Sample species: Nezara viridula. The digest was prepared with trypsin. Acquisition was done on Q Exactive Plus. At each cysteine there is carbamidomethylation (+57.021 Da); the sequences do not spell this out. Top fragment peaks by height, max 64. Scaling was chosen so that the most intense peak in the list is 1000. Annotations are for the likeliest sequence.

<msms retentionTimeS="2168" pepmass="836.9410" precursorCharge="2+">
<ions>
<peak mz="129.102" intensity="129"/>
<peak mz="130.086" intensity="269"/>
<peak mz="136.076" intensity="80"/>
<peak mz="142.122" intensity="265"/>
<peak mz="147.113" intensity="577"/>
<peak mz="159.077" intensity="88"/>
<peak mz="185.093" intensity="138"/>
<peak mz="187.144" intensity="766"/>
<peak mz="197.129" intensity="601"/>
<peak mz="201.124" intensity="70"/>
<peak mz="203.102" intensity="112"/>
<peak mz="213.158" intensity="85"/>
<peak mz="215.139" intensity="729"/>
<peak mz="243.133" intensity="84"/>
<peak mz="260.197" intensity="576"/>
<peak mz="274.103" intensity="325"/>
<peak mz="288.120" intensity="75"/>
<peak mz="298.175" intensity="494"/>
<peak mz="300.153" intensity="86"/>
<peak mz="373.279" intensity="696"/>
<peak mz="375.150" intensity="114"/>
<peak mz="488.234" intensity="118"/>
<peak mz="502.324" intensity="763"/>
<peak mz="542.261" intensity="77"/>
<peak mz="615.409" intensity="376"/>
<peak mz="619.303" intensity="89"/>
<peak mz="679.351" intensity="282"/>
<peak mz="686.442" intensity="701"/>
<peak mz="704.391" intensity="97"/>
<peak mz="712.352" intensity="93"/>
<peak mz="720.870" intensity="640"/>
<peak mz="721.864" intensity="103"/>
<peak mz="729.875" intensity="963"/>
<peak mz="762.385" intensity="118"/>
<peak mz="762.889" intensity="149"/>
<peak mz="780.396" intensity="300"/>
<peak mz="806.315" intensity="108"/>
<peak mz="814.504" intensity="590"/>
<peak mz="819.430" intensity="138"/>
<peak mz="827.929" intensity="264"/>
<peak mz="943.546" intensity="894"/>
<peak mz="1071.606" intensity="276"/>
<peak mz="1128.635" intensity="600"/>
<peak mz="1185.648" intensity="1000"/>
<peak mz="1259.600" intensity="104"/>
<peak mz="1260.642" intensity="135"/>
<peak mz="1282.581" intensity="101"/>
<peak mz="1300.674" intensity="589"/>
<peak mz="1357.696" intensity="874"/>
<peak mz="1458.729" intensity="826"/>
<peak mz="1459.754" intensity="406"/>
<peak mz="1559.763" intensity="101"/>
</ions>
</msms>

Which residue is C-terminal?
K, lysine.

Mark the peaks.
- y(1)+, 147.113
- y(2)+, 260.197
- y(3)+, 373.279
- y(4)+, 502.324
- y(5)+, 615.409
- y(6)+, 686.442
- y(7)+, 814.504
- y(8)+, 943.546
- y(9)+, 1071.606
- y(10)+, 1128.635
- y(11)+, 1185.648
- y(12)+, 1300.674
- y(13)+, 1357.696
- y(13)++, 679.351
- y(14)++, 729.875
- y(15)++, 780.396
- b(2)+, 215.139
- b(5)+, 488.234
- y(1)-H2O+, 129.102
- y(1)-NH3+, 130.086
- y(14)-H2O++, 720.870
- b(2)-H2O+, 197.129
- b(3)-H2O+, 298.175
- b(13)-H2O+, 1282.581
- a(2)+, 187.144
- precursor-H2O++, 827.929
- internal TG, 159.077
- internal TT-H2O, 185.093
- internal TT, 203.102
- internal LE, 243.133
- internal TGD, 274.103
- internal TTGD, 375.150

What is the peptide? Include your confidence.
1. ITTGDGGQEQALELLK | near certain

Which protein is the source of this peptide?
Transcription elongation factor (NEZAVI_LOCUS241, A0A9P0E774), residues 17 to 32.